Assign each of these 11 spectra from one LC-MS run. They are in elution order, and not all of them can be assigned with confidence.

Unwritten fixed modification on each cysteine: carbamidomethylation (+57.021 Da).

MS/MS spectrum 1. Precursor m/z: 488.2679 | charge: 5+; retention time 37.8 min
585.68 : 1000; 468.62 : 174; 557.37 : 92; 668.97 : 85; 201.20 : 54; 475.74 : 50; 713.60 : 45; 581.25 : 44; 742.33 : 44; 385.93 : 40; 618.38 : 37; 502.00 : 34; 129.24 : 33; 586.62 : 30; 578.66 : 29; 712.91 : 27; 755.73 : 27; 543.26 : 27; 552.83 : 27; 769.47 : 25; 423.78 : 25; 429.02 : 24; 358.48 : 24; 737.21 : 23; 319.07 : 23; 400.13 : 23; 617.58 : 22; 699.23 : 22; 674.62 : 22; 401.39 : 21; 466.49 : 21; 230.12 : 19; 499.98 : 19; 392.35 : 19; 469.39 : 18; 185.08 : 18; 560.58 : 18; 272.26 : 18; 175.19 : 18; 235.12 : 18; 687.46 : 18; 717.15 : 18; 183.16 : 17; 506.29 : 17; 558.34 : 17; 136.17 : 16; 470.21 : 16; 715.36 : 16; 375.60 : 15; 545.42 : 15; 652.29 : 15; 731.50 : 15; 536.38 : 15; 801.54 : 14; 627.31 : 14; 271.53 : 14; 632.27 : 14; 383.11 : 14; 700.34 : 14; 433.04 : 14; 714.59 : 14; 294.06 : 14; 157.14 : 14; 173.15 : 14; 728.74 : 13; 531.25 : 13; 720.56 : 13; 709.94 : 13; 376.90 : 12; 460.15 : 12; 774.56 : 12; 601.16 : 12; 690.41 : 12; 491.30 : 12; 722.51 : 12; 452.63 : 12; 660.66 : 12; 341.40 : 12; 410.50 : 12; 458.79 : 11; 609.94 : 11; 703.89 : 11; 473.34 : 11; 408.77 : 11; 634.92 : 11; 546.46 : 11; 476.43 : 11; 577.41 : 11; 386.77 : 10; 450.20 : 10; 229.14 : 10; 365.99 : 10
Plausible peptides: no reliable match

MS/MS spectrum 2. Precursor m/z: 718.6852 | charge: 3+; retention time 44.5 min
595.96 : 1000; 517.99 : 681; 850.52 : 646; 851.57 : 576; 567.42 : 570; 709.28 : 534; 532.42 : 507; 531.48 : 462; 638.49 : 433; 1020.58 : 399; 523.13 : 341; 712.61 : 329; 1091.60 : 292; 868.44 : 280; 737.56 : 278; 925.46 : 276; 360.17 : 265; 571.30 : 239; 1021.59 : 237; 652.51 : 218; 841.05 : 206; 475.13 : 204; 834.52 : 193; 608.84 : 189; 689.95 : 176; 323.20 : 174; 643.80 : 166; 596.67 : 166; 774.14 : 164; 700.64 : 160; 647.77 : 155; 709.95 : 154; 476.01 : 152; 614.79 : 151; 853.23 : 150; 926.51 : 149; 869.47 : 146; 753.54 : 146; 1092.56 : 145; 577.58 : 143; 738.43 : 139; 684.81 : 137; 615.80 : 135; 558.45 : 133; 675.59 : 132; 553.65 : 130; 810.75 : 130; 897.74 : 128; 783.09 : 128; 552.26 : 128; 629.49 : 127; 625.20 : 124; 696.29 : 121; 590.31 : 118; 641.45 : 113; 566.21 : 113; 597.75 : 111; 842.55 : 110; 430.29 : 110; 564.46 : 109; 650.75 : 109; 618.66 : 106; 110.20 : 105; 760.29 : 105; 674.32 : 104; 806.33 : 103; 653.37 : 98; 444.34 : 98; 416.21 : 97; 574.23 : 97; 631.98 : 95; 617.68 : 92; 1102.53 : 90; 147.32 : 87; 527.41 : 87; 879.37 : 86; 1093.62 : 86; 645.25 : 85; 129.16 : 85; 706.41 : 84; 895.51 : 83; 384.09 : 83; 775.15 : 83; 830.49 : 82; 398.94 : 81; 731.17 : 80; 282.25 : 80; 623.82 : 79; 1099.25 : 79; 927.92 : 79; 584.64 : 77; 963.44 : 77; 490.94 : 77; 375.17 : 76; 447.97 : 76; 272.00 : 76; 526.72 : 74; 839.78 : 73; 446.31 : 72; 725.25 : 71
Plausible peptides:
1. RLEQPEDGHAGILFDDQGR picked at isotope +1: 0.99
Residues whose order the peaks leave open: R1-Q4, P5-D7, Q17-R19
Fragment matches: 360.17 is y3; 475.13 is y4; 590.31 is y5; 850.52 is y7; 963.44 is y8; 1020.58 is y9; 1091.60 is y10; 614.79 is y11^2; 527.41 is b4; 868.44 is b7; 925.46 is b8; 567.42 is b10^2; 595.96 is b11^2; 652.51 is b12^2; 709.28 is b13^2; 839.78 is b15^2; 897.74 is b16^2; 129.16 is a1; 712.61 is prec-H2O^3; 110.20 is H immonium; 869.47 is b7 isotope; 926.51 is b8 isotope; 1021.59 is y9 isotope; 1092.56 is y10 isotope

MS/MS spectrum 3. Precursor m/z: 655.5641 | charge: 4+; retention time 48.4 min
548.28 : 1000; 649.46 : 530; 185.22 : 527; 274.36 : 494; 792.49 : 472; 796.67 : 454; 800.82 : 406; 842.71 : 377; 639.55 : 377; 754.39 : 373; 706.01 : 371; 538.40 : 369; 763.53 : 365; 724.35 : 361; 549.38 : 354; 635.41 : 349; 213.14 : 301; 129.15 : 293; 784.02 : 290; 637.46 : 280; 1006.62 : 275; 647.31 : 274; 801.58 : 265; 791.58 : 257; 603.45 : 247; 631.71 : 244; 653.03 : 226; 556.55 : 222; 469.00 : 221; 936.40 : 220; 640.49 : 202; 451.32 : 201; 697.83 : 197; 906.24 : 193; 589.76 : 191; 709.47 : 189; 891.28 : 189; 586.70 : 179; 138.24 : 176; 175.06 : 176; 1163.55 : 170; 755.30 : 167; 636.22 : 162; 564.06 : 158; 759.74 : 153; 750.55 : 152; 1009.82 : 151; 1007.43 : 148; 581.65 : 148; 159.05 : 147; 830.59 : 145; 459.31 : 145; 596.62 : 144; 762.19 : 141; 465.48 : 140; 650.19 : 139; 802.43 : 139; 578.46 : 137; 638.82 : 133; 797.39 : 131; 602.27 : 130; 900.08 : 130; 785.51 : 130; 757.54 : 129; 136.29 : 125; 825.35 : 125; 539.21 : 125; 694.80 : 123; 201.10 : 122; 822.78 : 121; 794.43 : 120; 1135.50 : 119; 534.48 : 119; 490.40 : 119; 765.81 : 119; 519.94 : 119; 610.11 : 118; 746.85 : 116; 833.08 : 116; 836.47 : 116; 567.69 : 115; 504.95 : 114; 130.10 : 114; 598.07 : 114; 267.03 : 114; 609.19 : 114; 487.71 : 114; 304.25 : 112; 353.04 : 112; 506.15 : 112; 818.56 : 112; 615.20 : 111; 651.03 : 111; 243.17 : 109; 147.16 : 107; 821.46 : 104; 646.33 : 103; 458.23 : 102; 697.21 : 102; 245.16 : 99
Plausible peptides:
1. LVEHGVN[Deamidated]ADTGDLYKSENQPFER: 0.70
2. LVEHGVNADTGDLYKSEN[Deamidated]QPFER: 0.10
3. LVEHGVNADTGDLYKSENQ[Deamidated]PFER: 0.05
Fragment matches (top candidate): 175.06 is y1; 304.25 is y2; 451.32 is y3; 548.28 is y4; 1006.62 is y8; 649.46 is y10^2; 706.01 is y11^2; 763.53 is y12^2; 842.71 is y14^2; 900.08 is y15^2; 213.14 is b2; 635.41 is b6; 750.55 is b7; 821.46 is b8; 936.40 is b9; 469.00 is b9^2; 185.22 is a2; 136.29 is Y immonium; 549.38 is y4 isotope; 636.22 is b6 isotope; 1007.43 is y8 isotope

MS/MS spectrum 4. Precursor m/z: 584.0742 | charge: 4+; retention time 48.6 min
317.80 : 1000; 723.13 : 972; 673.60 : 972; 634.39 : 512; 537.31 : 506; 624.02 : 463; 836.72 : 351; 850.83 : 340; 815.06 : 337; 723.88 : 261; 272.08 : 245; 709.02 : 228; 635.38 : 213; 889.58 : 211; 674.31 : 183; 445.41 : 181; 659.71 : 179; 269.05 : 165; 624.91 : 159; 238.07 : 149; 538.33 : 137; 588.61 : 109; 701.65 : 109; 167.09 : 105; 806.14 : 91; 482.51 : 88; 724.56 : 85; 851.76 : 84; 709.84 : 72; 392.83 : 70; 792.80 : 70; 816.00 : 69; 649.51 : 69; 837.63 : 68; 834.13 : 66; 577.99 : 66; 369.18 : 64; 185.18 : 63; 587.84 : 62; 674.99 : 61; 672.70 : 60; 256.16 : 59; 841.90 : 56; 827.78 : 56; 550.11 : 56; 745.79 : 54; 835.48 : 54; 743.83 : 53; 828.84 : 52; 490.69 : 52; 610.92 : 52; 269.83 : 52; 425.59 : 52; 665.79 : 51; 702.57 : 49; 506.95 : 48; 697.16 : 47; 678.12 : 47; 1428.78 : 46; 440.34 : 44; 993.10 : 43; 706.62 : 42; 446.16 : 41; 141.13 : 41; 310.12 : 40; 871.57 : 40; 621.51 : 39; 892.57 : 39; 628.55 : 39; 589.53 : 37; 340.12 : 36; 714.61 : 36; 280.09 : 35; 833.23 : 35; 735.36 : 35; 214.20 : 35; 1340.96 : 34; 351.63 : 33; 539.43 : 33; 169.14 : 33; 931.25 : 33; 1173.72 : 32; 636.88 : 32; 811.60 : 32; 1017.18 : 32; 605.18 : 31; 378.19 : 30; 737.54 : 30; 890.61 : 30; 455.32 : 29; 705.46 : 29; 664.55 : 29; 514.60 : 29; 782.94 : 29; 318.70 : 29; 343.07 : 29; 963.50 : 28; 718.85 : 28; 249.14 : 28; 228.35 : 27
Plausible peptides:
1. RPVDPLPGGPPRDGVDAVPPAPR picked at isotope +1: 0.45
2. RDPVREPEPVAVAPPAPLAPPR picked at isotope +2: 0.15
Fragment matches (top candidate): 272.08 is y2; 343.07 is y3; 537.31 is y5; 673.60 is y13^2; 889.58 is b9; 445.41 is b9^2; 871.57 is b9-H2O; 538.33 is y5 isotope; 890.61 is b9 isotope

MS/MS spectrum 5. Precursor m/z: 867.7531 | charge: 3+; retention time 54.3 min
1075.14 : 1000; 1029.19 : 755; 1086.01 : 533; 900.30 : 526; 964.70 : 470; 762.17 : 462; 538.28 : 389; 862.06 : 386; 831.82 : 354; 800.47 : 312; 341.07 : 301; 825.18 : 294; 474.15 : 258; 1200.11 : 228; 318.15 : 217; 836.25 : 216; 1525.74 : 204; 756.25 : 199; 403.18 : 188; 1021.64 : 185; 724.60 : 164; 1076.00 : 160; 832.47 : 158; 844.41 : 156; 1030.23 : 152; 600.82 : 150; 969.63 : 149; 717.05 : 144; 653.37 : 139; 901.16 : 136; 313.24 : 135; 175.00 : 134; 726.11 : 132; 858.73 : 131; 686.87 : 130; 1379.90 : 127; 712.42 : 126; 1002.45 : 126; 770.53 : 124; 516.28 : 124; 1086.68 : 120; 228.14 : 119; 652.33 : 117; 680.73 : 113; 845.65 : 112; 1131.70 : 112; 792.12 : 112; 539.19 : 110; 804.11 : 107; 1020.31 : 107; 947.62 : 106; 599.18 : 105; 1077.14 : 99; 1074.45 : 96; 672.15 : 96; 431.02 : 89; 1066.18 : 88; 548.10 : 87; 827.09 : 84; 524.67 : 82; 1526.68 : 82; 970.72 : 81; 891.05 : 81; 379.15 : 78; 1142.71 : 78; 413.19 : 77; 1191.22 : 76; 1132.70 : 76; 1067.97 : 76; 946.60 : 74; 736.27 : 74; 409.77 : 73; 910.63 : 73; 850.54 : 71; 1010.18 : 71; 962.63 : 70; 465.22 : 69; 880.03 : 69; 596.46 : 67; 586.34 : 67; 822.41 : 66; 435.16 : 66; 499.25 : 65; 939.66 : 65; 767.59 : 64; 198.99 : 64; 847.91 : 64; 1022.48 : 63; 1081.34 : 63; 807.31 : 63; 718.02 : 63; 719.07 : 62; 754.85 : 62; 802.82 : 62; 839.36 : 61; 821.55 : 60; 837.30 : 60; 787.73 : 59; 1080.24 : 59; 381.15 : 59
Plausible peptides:
1. AMDILEEHGSVDLDEREATWRK picked at isotope +1: 0.90
Residues whose order the peaks leave open: A1-M2, S10-D12, L13-D14, R16-K22
Fragment matches: 946.60 is y7; 538.28 is y8^2; 652.33 is y10^2; 802.82 is y13^2; 831.82 is y14^2; 900.30 is y15^2; 964.70 is y16^2; 1029.19 is y17^2; 1086.01 is y18^2; 762.17 is y19^3; 800.47 is y20^3; 318.15 is b3; 1525.74 is b14; 822.41 is y14-H2O^2; 891.05 is y15-H2O^2; 413.19 is b4-H2O; 175.00 is a2; 516.28 is a5; 1526.68 is b14 isotope

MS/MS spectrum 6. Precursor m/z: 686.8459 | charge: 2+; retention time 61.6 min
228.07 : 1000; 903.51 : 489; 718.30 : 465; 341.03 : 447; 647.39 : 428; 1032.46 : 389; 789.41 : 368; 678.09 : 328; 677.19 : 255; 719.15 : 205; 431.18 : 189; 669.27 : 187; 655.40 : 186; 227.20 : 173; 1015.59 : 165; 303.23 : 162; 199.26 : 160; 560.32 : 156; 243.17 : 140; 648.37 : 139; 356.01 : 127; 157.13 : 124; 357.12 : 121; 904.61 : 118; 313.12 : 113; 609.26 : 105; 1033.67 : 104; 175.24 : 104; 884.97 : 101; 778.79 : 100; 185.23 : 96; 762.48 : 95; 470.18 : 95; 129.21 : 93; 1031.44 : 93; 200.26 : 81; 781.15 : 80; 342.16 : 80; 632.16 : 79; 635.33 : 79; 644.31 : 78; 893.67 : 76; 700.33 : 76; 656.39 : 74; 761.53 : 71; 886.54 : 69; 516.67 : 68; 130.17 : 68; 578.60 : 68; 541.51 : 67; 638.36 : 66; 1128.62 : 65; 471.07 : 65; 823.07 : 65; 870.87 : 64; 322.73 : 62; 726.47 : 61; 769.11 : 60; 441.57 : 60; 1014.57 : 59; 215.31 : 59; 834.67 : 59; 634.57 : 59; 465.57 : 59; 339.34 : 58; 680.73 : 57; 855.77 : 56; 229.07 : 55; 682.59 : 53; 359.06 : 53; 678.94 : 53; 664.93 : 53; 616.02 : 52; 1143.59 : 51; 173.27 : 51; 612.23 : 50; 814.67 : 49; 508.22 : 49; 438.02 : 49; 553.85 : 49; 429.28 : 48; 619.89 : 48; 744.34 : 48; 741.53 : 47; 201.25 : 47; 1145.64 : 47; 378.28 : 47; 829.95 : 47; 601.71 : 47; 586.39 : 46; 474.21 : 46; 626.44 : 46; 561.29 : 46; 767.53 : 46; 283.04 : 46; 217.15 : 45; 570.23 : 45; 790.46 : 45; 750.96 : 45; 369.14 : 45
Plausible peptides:
1. [Carbamyl]-ALLENAASEQGAR: 0.85
Mass error: +2.2 ppm
Residues whose order the peaks leave open: A1-L2, G11-A12
Fragment matches: 175.24 is y1; 303.23 is y3; 431.18 is y4; 560.32 is y5; 647.39 is y6; 718.30 is y7; 789.41 is y8; 903.51 is y9; 1032.46 is y10; 1145.64 is y11; 228.07 is b2; 341.03 is b3; 470.18 is b4; 655.40 is b6; 726.47 is b7; 157.13 is y1-H2O; 700.33 is y7-H2O; 1014.57 is y10-H2O; 1128.62 is y11-NH3; 638.36 is b6-NH3; 313.12 is a3; 678.09 is prec-H2O^2; 561.29 is y5 isotope; 648.37 is y6 isotope; 656.39 is b6 isotope; 719.15 is y7 isotope; 790.46 is y8 isotope; 904.61 is y9 isotope

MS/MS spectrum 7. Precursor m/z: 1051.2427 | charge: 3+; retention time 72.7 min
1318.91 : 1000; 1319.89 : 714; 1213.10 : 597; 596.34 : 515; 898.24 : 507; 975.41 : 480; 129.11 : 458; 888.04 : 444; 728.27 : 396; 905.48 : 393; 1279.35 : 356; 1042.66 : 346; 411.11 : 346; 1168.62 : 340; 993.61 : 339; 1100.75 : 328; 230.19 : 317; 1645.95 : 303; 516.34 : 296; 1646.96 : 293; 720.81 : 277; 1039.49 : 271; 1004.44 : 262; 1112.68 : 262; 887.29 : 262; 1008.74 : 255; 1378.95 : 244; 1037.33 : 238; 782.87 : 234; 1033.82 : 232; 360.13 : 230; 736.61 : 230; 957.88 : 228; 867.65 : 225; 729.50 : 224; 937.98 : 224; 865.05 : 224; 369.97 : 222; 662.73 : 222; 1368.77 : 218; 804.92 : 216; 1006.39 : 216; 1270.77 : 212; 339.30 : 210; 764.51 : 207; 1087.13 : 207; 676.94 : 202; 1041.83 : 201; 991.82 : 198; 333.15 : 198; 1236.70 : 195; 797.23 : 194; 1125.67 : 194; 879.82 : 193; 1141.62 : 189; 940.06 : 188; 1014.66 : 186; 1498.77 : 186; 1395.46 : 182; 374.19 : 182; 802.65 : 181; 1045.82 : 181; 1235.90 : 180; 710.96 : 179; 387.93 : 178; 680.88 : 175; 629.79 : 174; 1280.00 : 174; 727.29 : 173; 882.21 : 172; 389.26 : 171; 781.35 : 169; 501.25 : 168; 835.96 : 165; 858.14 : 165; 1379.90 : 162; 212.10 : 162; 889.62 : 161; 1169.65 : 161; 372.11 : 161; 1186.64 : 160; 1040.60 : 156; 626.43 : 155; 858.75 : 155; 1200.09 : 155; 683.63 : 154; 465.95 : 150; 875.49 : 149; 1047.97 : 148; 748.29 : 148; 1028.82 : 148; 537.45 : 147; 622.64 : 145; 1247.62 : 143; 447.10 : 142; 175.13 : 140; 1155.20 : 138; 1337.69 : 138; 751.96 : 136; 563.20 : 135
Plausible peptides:
1. AASGTKPN[Deamidated]ALQQPLKPSPELAAIVGDNPLPR: 0.30
2. AASGTKPNALQ[Deamidated]QPLKPSPELAAIVGDNPLPR: 0.10
3. AASGTKPNALQQ[Deamidated]PLKPSPELAAIVGDNPLPR: 0.05
Fragment matches (top candidate): 175.13 is y1; 596.34 is y5; 867.65 is y8; 1645.95 is y16; 1213.10 is y23^2; 1318.91 is y25^2; 879.82 is y25^3; 230.19 is b3; 516.34 is b6; 728.27 is b8; 1168.62 is b12; 802.65 is b16^2; 993.61 is b30^3; 212.10 is b3-H2O; 1169.65 is b12 isotope; 1646.96 is y16 isotope

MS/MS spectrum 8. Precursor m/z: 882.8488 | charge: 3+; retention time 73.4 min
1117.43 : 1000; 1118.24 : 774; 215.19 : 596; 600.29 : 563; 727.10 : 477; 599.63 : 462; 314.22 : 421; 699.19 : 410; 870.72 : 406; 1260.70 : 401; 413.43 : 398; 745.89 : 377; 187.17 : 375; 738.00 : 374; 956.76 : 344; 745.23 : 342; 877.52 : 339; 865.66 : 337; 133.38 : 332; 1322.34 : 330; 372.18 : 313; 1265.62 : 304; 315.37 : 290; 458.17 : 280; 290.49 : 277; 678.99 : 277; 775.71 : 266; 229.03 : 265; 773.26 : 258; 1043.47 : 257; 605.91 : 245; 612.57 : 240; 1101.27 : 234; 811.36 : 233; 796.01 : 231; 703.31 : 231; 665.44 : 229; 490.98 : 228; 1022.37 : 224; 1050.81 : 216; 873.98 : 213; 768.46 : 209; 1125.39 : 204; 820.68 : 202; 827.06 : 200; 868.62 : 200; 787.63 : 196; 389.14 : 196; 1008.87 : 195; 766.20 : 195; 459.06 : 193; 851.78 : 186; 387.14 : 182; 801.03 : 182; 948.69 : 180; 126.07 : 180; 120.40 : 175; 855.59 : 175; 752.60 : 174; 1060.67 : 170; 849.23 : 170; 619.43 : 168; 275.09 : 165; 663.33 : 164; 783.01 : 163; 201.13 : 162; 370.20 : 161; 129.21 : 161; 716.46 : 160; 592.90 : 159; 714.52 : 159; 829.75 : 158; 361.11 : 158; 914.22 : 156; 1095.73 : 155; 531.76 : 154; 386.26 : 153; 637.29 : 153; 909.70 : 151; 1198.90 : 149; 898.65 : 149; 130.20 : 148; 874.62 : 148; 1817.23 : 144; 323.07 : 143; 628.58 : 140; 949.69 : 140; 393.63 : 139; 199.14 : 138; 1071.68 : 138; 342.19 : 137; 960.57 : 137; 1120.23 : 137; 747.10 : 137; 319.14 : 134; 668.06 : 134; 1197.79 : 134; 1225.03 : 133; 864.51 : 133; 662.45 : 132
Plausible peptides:
1. TIVVPPKAPIVAFDPADKSILTPGAK picked at isotope +1: 0.60
Fragment matches: 275.09 is y3; 372.18 is y4; 699.19 is y7; 1197.79 is y12; 599.63 is y12^2; 766.20 is y15^2; 1117.43 is y22^2; 745.23 is y22^3; 811.36 is y24^3; 215.19 is b2; 314.22 is b3; 413.43 is b4; 201.13 is y2-NH3; 768.46 is y8-H2O; 187.17 is a2

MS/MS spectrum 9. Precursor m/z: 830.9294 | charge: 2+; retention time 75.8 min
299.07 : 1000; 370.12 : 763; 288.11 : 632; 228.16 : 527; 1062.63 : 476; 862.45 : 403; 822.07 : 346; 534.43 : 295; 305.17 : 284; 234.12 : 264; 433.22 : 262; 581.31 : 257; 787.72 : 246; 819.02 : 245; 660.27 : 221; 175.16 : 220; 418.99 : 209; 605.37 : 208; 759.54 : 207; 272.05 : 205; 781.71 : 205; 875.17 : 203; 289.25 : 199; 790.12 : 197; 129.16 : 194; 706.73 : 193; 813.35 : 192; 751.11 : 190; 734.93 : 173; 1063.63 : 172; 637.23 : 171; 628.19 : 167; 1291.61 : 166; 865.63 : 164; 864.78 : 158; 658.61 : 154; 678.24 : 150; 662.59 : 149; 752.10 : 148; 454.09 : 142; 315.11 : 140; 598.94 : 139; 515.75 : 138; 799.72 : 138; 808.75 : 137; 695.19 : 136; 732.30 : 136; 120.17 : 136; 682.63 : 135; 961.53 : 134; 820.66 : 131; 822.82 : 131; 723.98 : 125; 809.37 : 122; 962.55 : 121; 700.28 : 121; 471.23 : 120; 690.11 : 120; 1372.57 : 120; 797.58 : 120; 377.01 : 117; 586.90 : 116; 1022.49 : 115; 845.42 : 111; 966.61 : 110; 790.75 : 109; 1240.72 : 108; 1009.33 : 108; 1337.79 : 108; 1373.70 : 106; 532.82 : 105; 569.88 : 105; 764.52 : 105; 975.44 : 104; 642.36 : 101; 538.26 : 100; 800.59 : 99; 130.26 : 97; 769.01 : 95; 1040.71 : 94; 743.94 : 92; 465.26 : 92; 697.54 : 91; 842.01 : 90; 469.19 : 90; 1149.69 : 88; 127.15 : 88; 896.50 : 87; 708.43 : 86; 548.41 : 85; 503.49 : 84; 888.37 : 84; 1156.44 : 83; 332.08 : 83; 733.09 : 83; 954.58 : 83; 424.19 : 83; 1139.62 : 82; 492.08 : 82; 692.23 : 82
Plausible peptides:
1. [Carbamyl]-IAAATQTVQEATQASK: 0.90
Mass error: +0.9 ppm
Residues whose order the peaks leave open: I1-A2, Q9-E10, S15-K16
Fragment matches: 234.12 is y2; 305.17 is y3; 433.22 is y4; 534.43 is y5; 605.37 is y6; 862.45 is y8; 961.53 is y9; 1062.63 is y10; 1291.61 is y12; 228.16 is b2; 299.07 is b3; 370.12 is b4; 471.23 is b5; 700.28 is b7; 288.11 is y3-NH3; 845.42 is y8-NH3; 581.31 is b6-H2O; 129.16 is a1 or y1-H2O; 822.07 is prec-H2O^2; 1063.63 is y10 isotope

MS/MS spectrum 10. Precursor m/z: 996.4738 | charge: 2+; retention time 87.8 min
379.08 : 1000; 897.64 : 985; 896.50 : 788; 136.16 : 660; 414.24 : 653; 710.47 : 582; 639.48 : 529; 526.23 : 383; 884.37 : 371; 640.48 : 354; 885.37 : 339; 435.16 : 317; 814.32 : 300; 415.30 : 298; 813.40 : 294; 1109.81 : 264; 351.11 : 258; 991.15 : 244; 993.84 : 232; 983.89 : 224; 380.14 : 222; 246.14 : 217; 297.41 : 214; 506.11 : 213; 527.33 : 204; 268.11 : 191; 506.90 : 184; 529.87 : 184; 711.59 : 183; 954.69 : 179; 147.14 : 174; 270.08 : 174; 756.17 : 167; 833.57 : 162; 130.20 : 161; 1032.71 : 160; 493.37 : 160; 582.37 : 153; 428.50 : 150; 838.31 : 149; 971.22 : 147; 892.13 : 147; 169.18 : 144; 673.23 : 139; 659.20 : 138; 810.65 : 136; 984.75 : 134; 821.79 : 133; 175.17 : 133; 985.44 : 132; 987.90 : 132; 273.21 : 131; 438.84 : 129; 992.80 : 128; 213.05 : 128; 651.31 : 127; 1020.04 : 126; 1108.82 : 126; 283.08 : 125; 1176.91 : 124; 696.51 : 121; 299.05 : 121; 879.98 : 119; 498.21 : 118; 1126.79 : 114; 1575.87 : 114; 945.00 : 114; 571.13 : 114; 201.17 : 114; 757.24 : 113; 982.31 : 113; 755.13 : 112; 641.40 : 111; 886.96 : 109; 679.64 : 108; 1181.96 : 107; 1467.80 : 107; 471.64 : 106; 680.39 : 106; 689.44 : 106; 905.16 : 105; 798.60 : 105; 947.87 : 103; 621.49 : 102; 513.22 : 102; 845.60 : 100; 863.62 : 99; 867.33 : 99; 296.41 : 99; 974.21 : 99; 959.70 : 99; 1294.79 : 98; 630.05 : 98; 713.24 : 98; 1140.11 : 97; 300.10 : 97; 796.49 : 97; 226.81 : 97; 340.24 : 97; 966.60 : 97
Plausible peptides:
1. [Carbamyl]-GDYFGDDALVGEAGPAPAVK: 0.90
Mass error: +2.9 ppm
Residues whose order the peaks leave open: G1-Y3, G5-D6, L9-V10, G11-E12, P15-A16, P17-A18
Fragment matches: 147.14 is y1; 246.14 is y2; 414.24 is y4; 582.37 is y6; 639.48 is y7; 710.47 is y8; 896.50 is y10; 1108.82 is y12; 1294.79 is y14; 379.08 is b3; 526.23 is b4; 813.40 is b7; 884.37 is b8; 130.20 is y1-NH3; 621.49 is y7-H2O; 351.11 is a3; 498.21 is a4 or y11^2; 136.16 is Y immonium; 380.14 is b3 isotope; 711.59 is y8 isotope

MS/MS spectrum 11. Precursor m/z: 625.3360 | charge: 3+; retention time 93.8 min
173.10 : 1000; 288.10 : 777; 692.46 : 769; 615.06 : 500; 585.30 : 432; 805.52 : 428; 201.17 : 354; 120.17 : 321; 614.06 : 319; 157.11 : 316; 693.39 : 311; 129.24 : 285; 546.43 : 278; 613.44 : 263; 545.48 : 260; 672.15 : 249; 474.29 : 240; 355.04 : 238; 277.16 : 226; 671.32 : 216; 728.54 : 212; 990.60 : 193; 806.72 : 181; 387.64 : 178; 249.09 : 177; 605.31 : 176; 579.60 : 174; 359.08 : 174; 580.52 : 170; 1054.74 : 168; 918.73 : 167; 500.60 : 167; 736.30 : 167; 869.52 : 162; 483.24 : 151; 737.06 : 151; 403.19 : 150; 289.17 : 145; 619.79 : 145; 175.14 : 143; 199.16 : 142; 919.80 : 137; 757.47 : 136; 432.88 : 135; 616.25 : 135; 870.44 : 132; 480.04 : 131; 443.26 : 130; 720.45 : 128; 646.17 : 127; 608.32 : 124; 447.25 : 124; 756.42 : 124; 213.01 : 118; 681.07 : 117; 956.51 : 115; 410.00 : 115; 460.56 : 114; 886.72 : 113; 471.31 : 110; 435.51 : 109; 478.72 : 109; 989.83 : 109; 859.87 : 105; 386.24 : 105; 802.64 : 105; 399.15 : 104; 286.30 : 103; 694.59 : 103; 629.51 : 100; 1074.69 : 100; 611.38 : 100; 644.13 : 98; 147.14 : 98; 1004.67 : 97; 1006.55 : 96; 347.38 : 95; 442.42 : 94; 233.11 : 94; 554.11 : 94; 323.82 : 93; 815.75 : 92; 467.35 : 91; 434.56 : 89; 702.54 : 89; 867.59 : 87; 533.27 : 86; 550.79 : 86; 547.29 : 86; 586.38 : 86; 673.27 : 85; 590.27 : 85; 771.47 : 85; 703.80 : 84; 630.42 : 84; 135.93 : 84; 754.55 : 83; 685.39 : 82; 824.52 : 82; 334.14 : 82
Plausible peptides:
1. TVSDPEQQALLFGQ[Deamidated]VLK: 0.95
Mass error: +1.5 ppm
Residues whose order the peaks leave open: T1-V2, P5-Q7, G13-L16
Fragment matches: 147.14 is y1; 545.48 is y5; 692.46 is y6; 805.52 is y7; 201.17 is b2; 288.10 is b3; 403.19 is b4; 757.47 is b7; 443.26 is b8^2; 956.51 is b9; 478.72 is b9^2; 471.31 is y4-NH3; 173.10 is a2; 120.17 is F immonium; 693.39 is y6 isotope; 806.72 is y7 isotope

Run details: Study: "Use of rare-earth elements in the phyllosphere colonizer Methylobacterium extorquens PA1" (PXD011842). The analysed material came from Methylorubrum extorquens PA1. Conditions of this sample: strain: PA1; material: bacterial cells; setting: in planta (Arabidopsis thaliana phyllosphere). Enzymatic digestion was performed using trypsin. Which instrument and fragmentation? Orbitrap Fusion and HCD. The fragment scans are low resolution (about ±0.5 m/z).